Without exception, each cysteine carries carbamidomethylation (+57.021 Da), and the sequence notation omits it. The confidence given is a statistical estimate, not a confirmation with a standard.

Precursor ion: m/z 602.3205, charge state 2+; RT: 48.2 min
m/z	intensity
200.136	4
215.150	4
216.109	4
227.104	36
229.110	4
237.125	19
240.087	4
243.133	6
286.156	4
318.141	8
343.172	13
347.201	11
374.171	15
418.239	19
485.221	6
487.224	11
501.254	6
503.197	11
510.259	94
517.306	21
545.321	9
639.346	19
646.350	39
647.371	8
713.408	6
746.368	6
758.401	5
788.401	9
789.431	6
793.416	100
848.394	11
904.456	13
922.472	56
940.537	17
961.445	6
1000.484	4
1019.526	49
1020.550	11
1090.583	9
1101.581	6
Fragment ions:
- 347.201: y3
- 418.239: y4
- 517.306: y5
- 646.350: y6
- 793.416: y7
- 510.259: y9^2+
- 904.456: y8-18
- 501.254: y9-18^2+
- 227.104: internal-PE
- 374.171: internal-PEF
Top candidate: LAPEFEVAATR (confidence 0.99)
Modified residues: none | Theoretical neutral mass: 1202.6295 Da | Intensity explained: 51% | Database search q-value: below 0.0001 | Measured neutral mass: 1202.626 Da

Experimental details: The material is from Oncorhynchus mykiss. Posterior intestinal mucosa scraped, pooled from 3 fish, lysed in urea/thiourea/CHAPS buffer, FASP digestion with trypsin/Lys-C, iRT peptides spiked; microflow C18 LC on TripleTOF 5600+, information-dependent acquisition (Top-40) for library, SWATH for quantification. Sample details: material: posterior intestinal mucosa; treatment: Yersinia ruckeri biotype 1 (CSF007-82) bath exposure; time: 3 days post exposure; extract: FASP tryptic digest. The peptides result from digestion with trypsin. For these measurements the instrument was TripleTOF 5600.